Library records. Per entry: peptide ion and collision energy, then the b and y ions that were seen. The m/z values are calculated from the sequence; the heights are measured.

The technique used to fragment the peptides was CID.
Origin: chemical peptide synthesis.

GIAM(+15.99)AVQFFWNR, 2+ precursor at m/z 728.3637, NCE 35
	mz 242.150; i 2; annotation b3
	mz 289.162; i 17; annotation y2
	mz 389.185; i 10; annotation b4
	mz 460.222; i 11; annotation b5
	mz 475.241; i 71; annotation y3
	mz 498.756; i 1; annotation y7++
	mz 559.291; i 44; annotation b6
	mz 607.792; i 21; annotation y9++
	mz 622.310; i 55; annotation y4
	mz 643.311; i 56; annotation y10++
	mz 687.349; i 38; annotation b7
	mz 699.853; i 6; annotation y11++
	mz 769.378; i 65; annotation y5
	mz 834.418; i 41; annotation b8
	mz 897.437; i 100; annotation y6
	mz 981.486; i 56; annotation b9
	mz 996.505; i 37; annotation y7
	mz 1067.542; i 27; annotation y8
	mz 1167.566; i 27; annotation b10
	mz 1214.578; i 5; annotation y9
	mz 1281.609; i 11; annotation b11
	mz 1285.615; i 2; annotation y10

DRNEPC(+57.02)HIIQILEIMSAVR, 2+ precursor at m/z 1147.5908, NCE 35
	mz 515.221; i 5; annotation b4
	mz 563.297; i 1; annotation y5
	mz 632.299; i 3; annotation b10++
	mz 676.381; i 7; annotation y6
	mz 688.841; i 3; annotation b11++
	mz 745.383; i 2; annotation b12++
	mz 805.424; i 3; annotation y7
	mz 809.904; i 7; annotation b13++
	mz 866.446; i 3; annotation b14++
	mz 890.484; i 2; annotation y15++
	mz 909.363; i 3; annotation b7
	mz 918.508; i 4; annotation y8
	mz 931.966; i 2; annotation b15++
	mz 955.005; i 1; annotation y16++
	mz 975.482; i 3; annotation b16++
	mz 1011.001; i 3; annotation b17++
	mz 1012.027; i 13; annotation y17++
	mz 1022.447; i 3; annotation b8
	mz 1031.592; i 4; annotation y9
	mz 1060.535; i 3; annotation b18++
	mz 1090.077; i 100; annotation y18++
	mz 1135.531; i 2; annotation b9
	mz 1159.650; i 3; annotation y10
	mz 1263.590; i 2; annotation b10
	mz 1272.734; i 7; annotation y11
	mz 1376.674; i 2; annotation b11
	mz 1385.818; i 4; annotation y12
	mz 1489.758; i 2; annotation b12
	mz 1522.877; i 3; annotation y13
	mz 1618.801; i 6; annotation b13
	mz 1779.961; i 15; annotation y15
	mz 1909.003; i 1; annotation y16

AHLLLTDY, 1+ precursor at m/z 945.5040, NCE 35
	mz 322.187; i 34; annotation b3
	mz 398.156; i 3; annotation y3
	mz 435.271; i 39; annotation b4
	mz 511.240; i 3; annotation y4
	mz 548.355; i 74; annotation b5
	mz 624.324; i 5; annotation y5
	mz 649.403; i 49; annotation b6
	mz 737.408; i 12; annotation y6
	mz 764.430; i 100; annotation b7
	mz 874.467; i 3; annotation y7

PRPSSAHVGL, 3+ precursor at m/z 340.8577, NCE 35
	mz 127.584; i 1; annotation b2++
	mz 132.102; i 12; annotation y1
	mz 189.123; i 29; annotation y2
	mz 219.627; i 6; annotation b4++
	mz 248.648; i 2; annotation y5++
	mz 254.161; i 31; annotation b2
	mz 263.143; i 17; annotation b5++
	mz 288.192; i 17; annotation y3
	mz 292.164; i 5; annotation y6++
	mz 335.680; i 9; annotation y7++
	mz 367.191; i 90; annotation b7++
	mz 384.206; i 57; annotation y8++
	mz 416.725; i 65; annotation b8++
	mz 425.251; i 4; annotation y4
	mz 438.246; i 4; annotation b4
	mz 445.236; i 100; annotation b9++
	mz 462.257; i 15; annotation y9++
	mz 496.288; i 4; annotation y5
	mz 525.278; i 1; annotation b5
	mz 583.320; i 5; annotation y6
	mz 596.315; i 9; annotation b6
	mz 733.374; i 2; annotation b7

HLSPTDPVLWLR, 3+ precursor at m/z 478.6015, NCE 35
	mz 169.595; i 4; annotation b3++
	mz 175.119; i 10; annotation y1
	mz 251.150; i 2; annotation b2
	mz 268.645; i 2; annotation b5++
	mz 288.203; i 11; annotation y2
	mz 294.187; i 29; annotation y4++
	mz 326.158; i 8; annotation b6++
	mz 338.182; i 2; annotation b3
	mz 374.685; i 62; annotation b7++
	mz 392.247; i 89; annotation y6++
	mz 424.219; i 77; annotation b8++
	mz 435.235; i 1; annotation b4
	mz 449.761; i 9; annotation y7++
	mz 474.282; i 46; annotation y3
	mz 536.283; i 8; annotation b5
	mz 573.801; i 9; annotation b10++
	mz 587.366; i 100; annotation y4
	mz 630.343; i 14; annotation b11++
	mz 651.310; i 67; annotation b6
	mz 686.435; i 7; annotation y5
	mz 748.362; i 9; annotation b7
	mz 783.488; i 12; annotation y6
	mz 847.431; i 40; annotation b8
	mz 960.515; i 2; annotation b9

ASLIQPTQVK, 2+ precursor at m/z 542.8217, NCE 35
	mz 246.181; i 3; annotation y2
	mz 272.160; i 15; annotation b3
	mz 350.703; i 2; annotation y6++
	mz 374.240; i 2; annotation y3
	mz 385.245; i 35; annotation b4
	mz 407.245; i 8; annotation y7++
	mz 463.787; i 25; annotation y8++
	mz 475.287; i 2; annotation y4
	mz 507.303; i 7; annotation y9++
	mz 513.303; i 33; annotation b5
	mz 572.340; i 100; annotation y5
	mz 610.356; i 1; annotation b6
	mz 700.399; i 82; annotation y6
	mz 711.404; i 2; annotation b7
	mz 813.483; i 27; annotation y7
	mz 839.462; i 5; annotation b8
	mz 926.567; i 2; annotation y8
	mz 938.531; i 7; annotation b9

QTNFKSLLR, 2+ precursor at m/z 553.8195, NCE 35
	mz 488.319; i 100; annotation y4
	mz 489.790; i 25; annotation y8++
	mz 616.414; i 50; annotation y5
	mz 877.525; i 50; annotation y7

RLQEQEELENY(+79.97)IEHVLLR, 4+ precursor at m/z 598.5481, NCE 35
	mz 199.629; i 1; annotation b3++
	mz 270.192; i 4; annotation b2
	mz 288.203; i 1; annotation y2
	mz 319.211; i 4; annotation y5++
	mz 328.180; i 12; annotation b5++
	mz 374.862; i 3; annotation y8+++
	mz 383.732; i 5; annotation y6++
	mz 392.701; i 20; annotation b6++
	mz 398.251; i 19; annotation b3
	mz 401.287; i 3; annotation y3
	mz 412.876; i 2; annotation y9+++
	mz 440.274; i 10; annotation y7++
	mz 455.890; i 12; annotation y10+++
	mz 457.222; i 37; annotation b7++
	mz 493.585; i 52; annotation y11+++
	mz 500.355; i 5; annotation y4
	mz 513.764; i 66; annotation b8++
	mz 527.294; i 19; annotation b4
	mz 536.599; i 16; annotation y12+++
	mz 561.789; i 26; annotation y8++
	mz 578.286; i 47; annotation b9++
	mz 579.613; i 30; annotation y13+++
	mz 618.810; i 100; annotation y9++
	mz 622.300; i 4; annotation y14+++
	mz 635.307; i 5; annotation b10++
	mz 637.414; i 1; annotation y5
	mz 655.352; i 22; annotation b5
	mz 665.314; i 6; annotation y15+++
	mz 683.332; i 96; annotation y10++
	mz 708.000; i 2; annotation y16+++
	mz 739.874; i 48; annotation y11++
	mz 745.695; i 2; annotation y17+++
	mz 756.822; i 10; annotation b11++
	mz 766.457; i 3; annotation y6
	mz 784.395; i 18; annotation b6
	mz 804.395; i 34; annotation y12++
	mz 813.364; i 1; annotation b12++
	mz 868.916; i 21; annotation y13++
	mz 879.541; i 1; annotation y7
	mz 913.437; i 31; annotation b7
	mz 1026.521; i 5; annotation b8

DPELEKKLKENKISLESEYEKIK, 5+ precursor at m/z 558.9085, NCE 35
	mz 340.703; i 18; annotation y5++
	mz 388.292; i 5; annotation y3
	mz 446.910; i 14; annotation y11+++
	mz 448.740; i 14; annotation y7++
	mz 484.940; i 18; annotation b12+++
	mz 513.261; i 27; annotation y8++
	mz 517.334; i 27; annotation y4
	mz 522.635; i 18; annotation b13+++
	mz 527.622; i 14; annotation y13+++
	mz 551.645; i 9; annotation b14+++
	mz 570.637; i 5; annotation y14+++
	mz 584.256; i 5; annotation b5
	mz 605.838; i 5; annotation b10++
	mz 613.319; i 100; annotation y10++
	mz 632.354; i 9; annotation b16+++
	mz 651.030; i 9; annotation y16+++
	mz 661.365; i 14; annotation b17+++
	mz 662.859; i 14; annotation b11++
	mz 669.861; i 23; annotation y11++
	mz 680.398; i 18; annotation y5
	mz 693.728; i 5; annotation y17+++
	mz 704.379; i 23; annotation b18+++
	mz 726.906; i 9; annotation b12++
	mz 758.734; i 5; annotation b19+++
	mz 801.748; i 9; annotation b20+++
	mz 896.472; i 5; annotation y7